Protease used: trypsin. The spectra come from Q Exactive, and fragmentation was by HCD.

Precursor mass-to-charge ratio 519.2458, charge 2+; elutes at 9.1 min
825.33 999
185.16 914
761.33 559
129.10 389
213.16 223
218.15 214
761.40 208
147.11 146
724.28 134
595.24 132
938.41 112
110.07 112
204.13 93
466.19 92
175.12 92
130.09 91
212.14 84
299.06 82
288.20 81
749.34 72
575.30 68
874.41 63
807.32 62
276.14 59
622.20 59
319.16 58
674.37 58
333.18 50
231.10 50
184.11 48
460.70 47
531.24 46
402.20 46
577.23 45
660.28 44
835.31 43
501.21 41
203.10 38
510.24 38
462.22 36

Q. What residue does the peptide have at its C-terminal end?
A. K, that is, lysine.

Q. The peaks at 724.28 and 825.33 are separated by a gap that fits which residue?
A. Gap 101.05: threonine (T), residue mass 101.05.

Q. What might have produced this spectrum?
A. VITEEM(ox)N(deam)GK
Assignment confidence: secure, 99%

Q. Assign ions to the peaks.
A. y1-H2O = 129.10 | y1-NH3 = 130.09 | y1 = 147.11 | a2 = 185.16 | internal TE-CO = 203.10 | y2 = 204.13 | b2 = 213.16 | internal TE = 231.10 | y3 = 319.16 | y4-CH4SO = 402.20 | y8-H2O++ = 460.70 | y4 = 466.19 | parent-H2O++ = 510.24 | y5-CH4SO = 531.24 | y5-H2O = 577.23 | y5 = 595.24 | y6-CH4SO = 660.28 | y6 = 724.28 | y7-CH4SO = 761.33 | y7-H2O = 807.32 | y7 = 825.33 | y8-CH4SO = 874.41 | y8 = 938.41

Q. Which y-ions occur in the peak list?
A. y1, y2, y3, y4, y5, y6, y7 and y8.

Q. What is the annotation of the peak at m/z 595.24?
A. That peak, m/z 595.24, is y5: the last 5 residues (EMNGK), charge 1+.